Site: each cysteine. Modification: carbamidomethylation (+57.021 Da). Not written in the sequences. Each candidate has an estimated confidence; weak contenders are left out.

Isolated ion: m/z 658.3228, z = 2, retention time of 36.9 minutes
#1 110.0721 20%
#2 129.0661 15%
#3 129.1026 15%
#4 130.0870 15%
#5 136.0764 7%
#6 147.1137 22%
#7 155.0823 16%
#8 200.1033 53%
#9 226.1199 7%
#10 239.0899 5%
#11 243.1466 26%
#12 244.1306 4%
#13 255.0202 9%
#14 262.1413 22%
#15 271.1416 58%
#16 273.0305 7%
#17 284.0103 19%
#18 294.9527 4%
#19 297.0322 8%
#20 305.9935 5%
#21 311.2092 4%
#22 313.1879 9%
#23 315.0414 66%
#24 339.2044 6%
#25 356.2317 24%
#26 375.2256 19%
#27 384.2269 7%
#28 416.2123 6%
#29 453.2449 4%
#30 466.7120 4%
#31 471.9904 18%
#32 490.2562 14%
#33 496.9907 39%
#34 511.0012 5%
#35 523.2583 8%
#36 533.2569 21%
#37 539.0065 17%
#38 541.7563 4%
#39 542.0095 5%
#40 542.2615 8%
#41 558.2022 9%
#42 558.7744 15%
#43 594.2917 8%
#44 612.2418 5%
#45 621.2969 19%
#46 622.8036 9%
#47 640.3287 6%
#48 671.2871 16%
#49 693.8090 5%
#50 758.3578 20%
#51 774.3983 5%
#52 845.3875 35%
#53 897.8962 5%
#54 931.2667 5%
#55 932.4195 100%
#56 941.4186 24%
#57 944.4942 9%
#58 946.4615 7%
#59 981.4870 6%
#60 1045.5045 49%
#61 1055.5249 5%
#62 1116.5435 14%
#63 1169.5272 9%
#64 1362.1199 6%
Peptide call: AGAAISSHMDIDK (0.99)
Chemical formula: C54H90N16O20S
Monoisotopic mass: 1314.6238 Da
Mass error: +5.5 ppm
Intensity explained: 63%
Organism: Homo sapiens
Fragment annotation: 110.0721 (immonium H) | 129.0661 (b2) | 129.1026 (y1-18) | 130.0870 (y1-17) | 147.1137 (y1) | 200.1033 (b3) | 243.1466 (a4) | 244.1306 (y2-18) | 262.1413 (y2) | 271.1416 (b4) | 313.1879 (internal-GAAI) | 356.2317 (a5) | 375.2256 (y3) | 384.2269 (b5) | 453.2449 (b6-18) | 466.7120 (y8^2+) | 490.2562 (y4) | 523.2583 (y9^2+) | 558.7744 (y10^2+) | 594.2917 (y11^2+) | 621.2969 (y5) | 622.8036 (y12^2+) | 758.3578 (y6) | 845.3875 (y7) | 932.4195 (y8) | 941.4186 (b10) | 1045.5045 (y9) | 1116.5435 (y10) | 1169.5272 (b12)

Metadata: Sample source (organism): Homo sapiens. Fragmentation used: HCD.